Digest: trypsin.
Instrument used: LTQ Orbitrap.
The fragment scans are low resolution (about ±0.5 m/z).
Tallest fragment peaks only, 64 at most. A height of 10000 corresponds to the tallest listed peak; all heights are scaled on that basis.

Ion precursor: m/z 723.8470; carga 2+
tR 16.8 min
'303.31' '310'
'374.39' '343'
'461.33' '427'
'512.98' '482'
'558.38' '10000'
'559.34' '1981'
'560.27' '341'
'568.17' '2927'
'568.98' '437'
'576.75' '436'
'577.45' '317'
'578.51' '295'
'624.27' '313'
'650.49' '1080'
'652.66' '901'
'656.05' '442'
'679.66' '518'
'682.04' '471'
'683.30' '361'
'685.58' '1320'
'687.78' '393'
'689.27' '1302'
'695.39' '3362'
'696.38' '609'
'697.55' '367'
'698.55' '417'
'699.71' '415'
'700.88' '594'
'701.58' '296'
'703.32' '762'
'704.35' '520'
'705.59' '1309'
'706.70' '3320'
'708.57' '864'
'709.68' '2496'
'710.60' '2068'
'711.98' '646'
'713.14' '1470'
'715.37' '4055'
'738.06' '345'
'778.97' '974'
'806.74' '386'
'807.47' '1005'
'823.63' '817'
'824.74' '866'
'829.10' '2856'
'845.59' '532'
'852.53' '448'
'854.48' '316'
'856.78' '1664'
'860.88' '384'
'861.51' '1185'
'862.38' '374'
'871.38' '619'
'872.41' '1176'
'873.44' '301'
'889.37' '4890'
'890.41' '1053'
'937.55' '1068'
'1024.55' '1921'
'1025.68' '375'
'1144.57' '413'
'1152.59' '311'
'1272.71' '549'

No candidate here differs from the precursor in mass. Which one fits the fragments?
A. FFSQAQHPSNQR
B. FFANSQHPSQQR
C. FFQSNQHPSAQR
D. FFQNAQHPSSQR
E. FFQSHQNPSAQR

Candidate C. Number of matched b and y ions: 9 for A, 7 for B, 16 for C, 9 for D and 13 for E.

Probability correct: 0.99
Fragment ions: 303.31 = y2, 374.39 = y3, 461.33 = y4, 512.98 = y9++, 558.38 = y5, 559.34 = y5 iso1, 624.27 = b5, 650.49 = y11++, 695.39 = y6, 696.38 = y6 iso1, 823.63 = y7, 871.38 = b7-H2O, 872.41 = b7-NH3, 873.44 = b7-NH3 iso1, 889.37 = b7, 890.41 = b7 iso1, 937.55 = y8, 1024.55 = y9, 1025.68 = y9 iso1, 1144.57 = b10, 1152.59 = y10, 1272.71 = b11